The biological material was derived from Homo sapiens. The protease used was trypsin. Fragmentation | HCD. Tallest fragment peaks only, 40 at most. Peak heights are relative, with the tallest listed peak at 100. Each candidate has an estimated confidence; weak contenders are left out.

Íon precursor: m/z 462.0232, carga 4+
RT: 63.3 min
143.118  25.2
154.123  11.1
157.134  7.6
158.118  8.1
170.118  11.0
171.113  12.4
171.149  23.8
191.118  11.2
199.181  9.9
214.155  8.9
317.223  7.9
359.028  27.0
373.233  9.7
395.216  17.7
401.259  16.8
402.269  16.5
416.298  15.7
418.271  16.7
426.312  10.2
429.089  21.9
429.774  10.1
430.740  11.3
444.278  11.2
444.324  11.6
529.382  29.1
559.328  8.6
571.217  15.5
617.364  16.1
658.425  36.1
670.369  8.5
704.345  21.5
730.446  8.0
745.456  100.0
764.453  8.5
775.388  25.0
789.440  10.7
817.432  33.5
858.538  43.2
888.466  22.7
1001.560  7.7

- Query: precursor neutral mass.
  Take the m/z, subtract 1.00728, multiply what remains by 4, and you get 1844.064 Da.

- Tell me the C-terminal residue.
  Lysine, written K.

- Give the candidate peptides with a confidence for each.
  VAFNRTQGLLSEILRK
Confidence in the match: 99%

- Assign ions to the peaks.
  143.118: a2, 171.113: b2, 373.233: y6++, 416.298: y3, 429.774: y7++, 529.382: y4, 658.425: y5, 745.456: y6, 764.453: y13++, 789.440: a7, 817.432: b7, 858.538: y7